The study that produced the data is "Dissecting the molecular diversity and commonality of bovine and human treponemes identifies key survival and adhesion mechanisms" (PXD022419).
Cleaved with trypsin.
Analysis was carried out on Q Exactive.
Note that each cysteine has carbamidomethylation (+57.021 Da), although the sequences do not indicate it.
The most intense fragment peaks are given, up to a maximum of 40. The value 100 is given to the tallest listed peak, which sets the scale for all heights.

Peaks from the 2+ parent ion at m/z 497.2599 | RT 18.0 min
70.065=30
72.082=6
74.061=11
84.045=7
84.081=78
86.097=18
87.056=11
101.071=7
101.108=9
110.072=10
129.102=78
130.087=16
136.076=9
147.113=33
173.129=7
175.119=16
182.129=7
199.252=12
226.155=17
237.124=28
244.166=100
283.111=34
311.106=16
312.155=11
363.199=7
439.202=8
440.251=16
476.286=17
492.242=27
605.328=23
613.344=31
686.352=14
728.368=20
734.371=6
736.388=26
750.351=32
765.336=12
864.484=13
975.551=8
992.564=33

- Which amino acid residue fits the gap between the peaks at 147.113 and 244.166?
  Difference 97.053, in line with proline (P) (residue mass 97.053).

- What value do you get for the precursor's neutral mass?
  Using (m/z − 1.00728) × 2, the mass is 992.505 Da.

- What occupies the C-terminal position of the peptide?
  K = lysine.

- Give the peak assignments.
  y1 +K: 147.11
y2 +P: 244.17
b2 +M[Oxidation]Y: 311.11
b3 +K: 439.20
b6 +PVD: 750.35
y1-H2O: 129.10
y1-NH3: 130.09
y2-H2O: 226.16
y4-H2O: 440.25
b6-CH4SO: 686.35
a2: 283.11
internal-PVD: 312.16
Imm-P: 70.07
Imm-V: 72.08
Imm-K-NH3: 84.08
Imm-K: 101.11
Imm-Y: 136.08

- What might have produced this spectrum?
  M[Oxidation]YKPVDPK
ID confidence: probable

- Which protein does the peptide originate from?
  Isoleucine--tRNA ligase (ileS, A0AAE6ITW3, Treponema phagedenis), residues 1 to 8; number of other genes with the same peptide: 1.